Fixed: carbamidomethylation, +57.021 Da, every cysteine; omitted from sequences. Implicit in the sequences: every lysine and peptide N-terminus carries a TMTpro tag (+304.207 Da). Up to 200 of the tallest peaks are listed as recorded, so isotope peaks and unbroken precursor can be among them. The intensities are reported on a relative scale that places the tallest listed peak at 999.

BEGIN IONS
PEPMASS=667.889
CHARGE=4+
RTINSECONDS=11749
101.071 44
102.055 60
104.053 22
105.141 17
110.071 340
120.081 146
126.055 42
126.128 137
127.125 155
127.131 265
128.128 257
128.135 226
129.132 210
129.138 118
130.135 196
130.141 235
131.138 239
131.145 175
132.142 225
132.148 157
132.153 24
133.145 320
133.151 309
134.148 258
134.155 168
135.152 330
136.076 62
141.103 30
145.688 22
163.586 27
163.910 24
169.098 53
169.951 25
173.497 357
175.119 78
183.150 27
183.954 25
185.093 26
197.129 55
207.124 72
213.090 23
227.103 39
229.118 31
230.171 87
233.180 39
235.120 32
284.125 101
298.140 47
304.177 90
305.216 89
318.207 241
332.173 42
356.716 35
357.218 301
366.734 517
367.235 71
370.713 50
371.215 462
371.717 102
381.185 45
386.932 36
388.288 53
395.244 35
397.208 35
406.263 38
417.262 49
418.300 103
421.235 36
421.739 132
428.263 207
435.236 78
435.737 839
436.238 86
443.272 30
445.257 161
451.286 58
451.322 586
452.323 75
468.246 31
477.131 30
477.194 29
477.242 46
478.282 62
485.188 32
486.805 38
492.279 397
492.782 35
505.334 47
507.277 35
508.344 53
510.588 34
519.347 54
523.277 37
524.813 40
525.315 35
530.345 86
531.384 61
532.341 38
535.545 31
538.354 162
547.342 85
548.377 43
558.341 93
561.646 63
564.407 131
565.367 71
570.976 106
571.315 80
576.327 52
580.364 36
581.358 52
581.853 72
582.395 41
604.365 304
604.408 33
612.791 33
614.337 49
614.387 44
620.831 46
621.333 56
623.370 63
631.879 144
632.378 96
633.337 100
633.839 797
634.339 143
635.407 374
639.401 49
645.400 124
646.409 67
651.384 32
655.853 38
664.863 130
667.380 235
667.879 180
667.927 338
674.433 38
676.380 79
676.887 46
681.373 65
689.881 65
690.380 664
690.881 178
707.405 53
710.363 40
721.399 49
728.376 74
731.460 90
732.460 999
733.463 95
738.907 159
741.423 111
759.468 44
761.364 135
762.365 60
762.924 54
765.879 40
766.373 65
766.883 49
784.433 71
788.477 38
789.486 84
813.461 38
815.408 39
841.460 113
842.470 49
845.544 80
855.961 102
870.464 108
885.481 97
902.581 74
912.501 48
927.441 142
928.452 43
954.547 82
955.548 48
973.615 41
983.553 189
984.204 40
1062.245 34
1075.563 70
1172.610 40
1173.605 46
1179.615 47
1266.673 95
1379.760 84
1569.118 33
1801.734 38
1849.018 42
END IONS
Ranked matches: {"LEGHELPADLPPHLIPPSK": "99%"}
Backbone bonds with an ion: 16 of 18 | Protein's organism: Mus musculus | Observed mass: 2667.527 Da | Stretches of unproven order: P7-A8, P12-H13
Annotation: 102.055: imm E, 110.071: imm H, 126.128: reporter ion, 127.125: reporter ion, 127.131: reporter ion, 128.128: reporter ion, 128.135: reporter ion, 129.132: reporter ion, 129.138: reporter ion, 130.135: reporter ion, 130.141: reporter ion, 131.138: reporter ion, 131.145: reporter ion, 132.142: reporter ion, 132.148: reporter ion, 132.153: reporter ion, 133.145: reporter ion, 133.151: reporter ion, 134.148: reporter ion, 134.155: reporter ion, 135.152: reporter ion, 141.103: internal-PA-28, 169.098: internal-PA, 185.093: internal-PS, 207.124: internal-PH-28, 229.118: internal-DL, 235.120: internal-PH, 284.125: internal-PAD, 305.216: whole tag, 318.207: y3^2, 332.173: internal-PPH, 366.734: y4^2, 367.235: y4^2+i, 371.215: b4^2, 371.717: b4^2+i, 397.208: internal-LPAD, 418.300: b1, 435.737: b5^2, 436.238: b5^2+i, 445.257: internal-LPPH, 451.322: y1, 452.323: y1+i, 492.279: b6^2, 492.782: b6^2+i, 519.347: a2, 538.354: y2, 547.342: b2, 558.341: internal-PPHLI, 570.976: b13^3, 571.315: b13^3+i, 576.327: b8^2, 604.365: b3, 633.839: b9^2, 634.339: b9^2+i, 635.407: y3, 645.400: y9^2, 681.373: b10-18^2, 690.380: b10^2, 690.881: b10^2+i, 732.460: y4, 733.463: y4+i, 738.907: b11^2, 741.423: b4, 842.470: a5, 845.544: y5, 855.961: b13^2, 870.464: b5, 912.501: b14^2, 983.553: b6, 1266.673: b9, 1379.760: b10

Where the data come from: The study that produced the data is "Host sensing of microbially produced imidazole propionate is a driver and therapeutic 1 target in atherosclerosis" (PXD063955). Source species: Mus musculus. Protease: trypsin. Acquisition details: instrument Orbitrap Fusion, fragmentation HCD.